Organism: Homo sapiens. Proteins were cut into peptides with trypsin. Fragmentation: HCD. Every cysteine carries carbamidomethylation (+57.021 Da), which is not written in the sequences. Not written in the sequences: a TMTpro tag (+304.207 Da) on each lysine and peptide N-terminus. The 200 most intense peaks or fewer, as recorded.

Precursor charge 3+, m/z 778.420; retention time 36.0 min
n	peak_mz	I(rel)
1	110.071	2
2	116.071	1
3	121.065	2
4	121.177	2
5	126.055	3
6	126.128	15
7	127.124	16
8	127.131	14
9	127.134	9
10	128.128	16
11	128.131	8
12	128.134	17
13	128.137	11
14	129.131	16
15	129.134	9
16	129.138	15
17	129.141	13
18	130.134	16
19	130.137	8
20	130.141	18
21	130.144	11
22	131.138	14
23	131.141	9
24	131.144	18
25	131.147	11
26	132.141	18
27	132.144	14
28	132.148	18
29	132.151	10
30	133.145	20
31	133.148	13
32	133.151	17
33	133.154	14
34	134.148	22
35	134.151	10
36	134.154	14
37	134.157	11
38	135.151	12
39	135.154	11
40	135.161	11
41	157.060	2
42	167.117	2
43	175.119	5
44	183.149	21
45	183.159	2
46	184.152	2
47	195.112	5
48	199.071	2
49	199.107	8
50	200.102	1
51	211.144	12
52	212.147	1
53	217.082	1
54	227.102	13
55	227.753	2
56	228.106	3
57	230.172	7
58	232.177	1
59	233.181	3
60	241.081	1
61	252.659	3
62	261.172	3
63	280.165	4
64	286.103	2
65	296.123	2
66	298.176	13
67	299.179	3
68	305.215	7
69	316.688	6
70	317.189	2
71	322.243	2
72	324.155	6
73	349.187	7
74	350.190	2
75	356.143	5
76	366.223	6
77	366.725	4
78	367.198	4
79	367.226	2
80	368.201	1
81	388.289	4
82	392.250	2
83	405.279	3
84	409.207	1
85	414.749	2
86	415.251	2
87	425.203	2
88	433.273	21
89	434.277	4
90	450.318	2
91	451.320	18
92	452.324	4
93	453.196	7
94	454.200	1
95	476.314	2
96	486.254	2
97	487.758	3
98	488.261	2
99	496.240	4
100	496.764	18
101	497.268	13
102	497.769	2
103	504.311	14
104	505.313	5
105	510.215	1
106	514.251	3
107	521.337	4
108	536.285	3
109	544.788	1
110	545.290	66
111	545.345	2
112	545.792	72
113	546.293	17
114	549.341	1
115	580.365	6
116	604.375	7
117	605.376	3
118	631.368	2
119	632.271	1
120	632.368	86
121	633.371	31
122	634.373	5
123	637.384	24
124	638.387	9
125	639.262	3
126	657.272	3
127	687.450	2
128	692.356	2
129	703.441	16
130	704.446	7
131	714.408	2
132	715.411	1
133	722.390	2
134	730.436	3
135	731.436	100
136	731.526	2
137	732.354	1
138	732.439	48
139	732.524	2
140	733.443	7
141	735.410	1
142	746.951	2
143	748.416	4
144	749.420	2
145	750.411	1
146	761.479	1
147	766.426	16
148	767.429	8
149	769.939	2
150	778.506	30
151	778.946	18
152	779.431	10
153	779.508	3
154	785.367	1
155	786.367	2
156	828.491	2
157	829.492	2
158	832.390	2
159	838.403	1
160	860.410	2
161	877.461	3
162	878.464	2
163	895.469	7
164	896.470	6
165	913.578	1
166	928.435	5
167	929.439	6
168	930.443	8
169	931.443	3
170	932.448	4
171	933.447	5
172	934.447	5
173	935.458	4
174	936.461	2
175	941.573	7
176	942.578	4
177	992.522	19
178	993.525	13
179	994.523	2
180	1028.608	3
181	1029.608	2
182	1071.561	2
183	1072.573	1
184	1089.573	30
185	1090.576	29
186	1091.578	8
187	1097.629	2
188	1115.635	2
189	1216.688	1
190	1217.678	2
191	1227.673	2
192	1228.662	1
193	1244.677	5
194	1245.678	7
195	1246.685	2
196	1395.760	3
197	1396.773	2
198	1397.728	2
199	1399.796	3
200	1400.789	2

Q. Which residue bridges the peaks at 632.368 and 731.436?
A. It works out to 99.068, which fits valine (V) (residue mass 99.068).

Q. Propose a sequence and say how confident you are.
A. QAQVPISSEPPEEGEK
Match probability: 99%
Runners-up: n/a

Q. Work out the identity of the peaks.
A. 126.128 is tag reporter, 127.124 is tag reporter, 127.131 is tag reporter, 127.134 is tag reporter, 128.128 is tag reporter, 128.131 is tag reporter, 128.134 is tag reporter, 128.137 is tag reporter, 129.131 is tag reporter, 129.134 is tag reporter, 129.138 is tag reporter, 129.141 is tag reporter, 130.134 is tag reporter, 130.137 is tag reporter, 130.141 is tag reporter, 130.144 is tag reporter, 131.138 is tag reporter, 131.141 is tag reporter, 131.144 is tag reporter, 131.147 is tag reporter, 132.141 is tag reporter, 132.144 is tag reporter, 132.148 is tag reporter, 132.151 is tag reporter, 133.145 is tag reporter, 133.148 is tag reporter, 133.151 is tag reporter, 133.154 is tag reporter, 134.148 is tag reporter, 134.151 is tag reporter, 134.154 is tag reporter, 134.157 is tag reporter, 135.151 is tag reporter, 135.154 is tag reporter, 135.161 is tag reporter, 167.117 is internal PP-28, 183.149 is internal PI-28, 184.152 is internal PI-28 13C, 195.112 is internal PP, 199.071 is internal SE-18, 199.107 is internal EP-28, 200.102 is internal AQ, 211.144 is internal PI, 212.147 is internal PI 13C, 217.082 is internal SE, 227.102 is internal EP, 228.106 is internal EP 13C, 280.165 is internal PIS-18, 298.176 is internal PIS, 299.179 is internal PIS 13C, 305.215 is intact tag, 324.155 is internal EPP, 356.143 is internal PEE, 405.279 is a_1, 433.273 is b_1, 434.277 is b_1 13C, 451.320 is y_1, 452.324 is y_1 13C, 453.196 is internal EPPE, 454.200 is internal EPPE 13C, 476.314 is a_2, 487.758 is y_6-18^2+, 488.261 is y_6-18^2+ 13C, 496.764 is y_6^2+, 497.268 is y_6^2+ 13C, 497.769 is y_6^2+ 13C2, 504.311 is b_2, 505.313 is b_2 13C, 510.215 is internal PPEEG, 514.251 is internal PISSE, 536.285 is y_7-18^2+, 545.290 is y_7^2+, 545.792 is y_7^2+ 13C, 546.293 is y_7^2+ 13C2, 580.365 is y_2, 604.375 is a_3, 605.376 is a_3 13C, 632.368 is b_3, 633.371 is b_3 13C, 634.373 is b_3 13C2, 637.384 is y_3, 638.387 is y_3 13C, 639.262 is internal PPEEGE, 703.441 is a_4, 704.446 is a_4 13C, 714.408 is b_4-17, 715.411 is b_4-17 13C, 731.436 is b_4, 732.439 is b_4 13C, 733.443 is b_4 13C2, 748.416 is y_4-18, 749.420 is y_4-18 13C, 766.426 is y_4, 767.429 is y_4 13C, 828.491 is b_5, 829.492 is b_5 13C, 877.461 is y_5-18, 878.464 is y_5-18 13C, 895.469 is y_5, 896.470 is y_5 13C, 913.578 is a_6, 941.573 is b_6, 942.578 is b_6 13C, 992.522 is y_6, 993.525 is y_6 13C, 994.523 is y_6 13C2, 1028.608 is b_7, 1029.608 is b_7 13C, 1071.561 is y_7-18, 1072.573 is y_7-18 13C, 1089.573 is y_7, 1090.576 is y_7 13C, 1091.578 is y_7 13C2, 1097.629 is b_8-18, 1115.635 is b_8, 1216.688 is a_9, 1244.677 is b_9, 1245.678 is b_9 13C, 1246.685 is b_9 13C2

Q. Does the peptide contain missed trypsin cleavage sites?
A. No.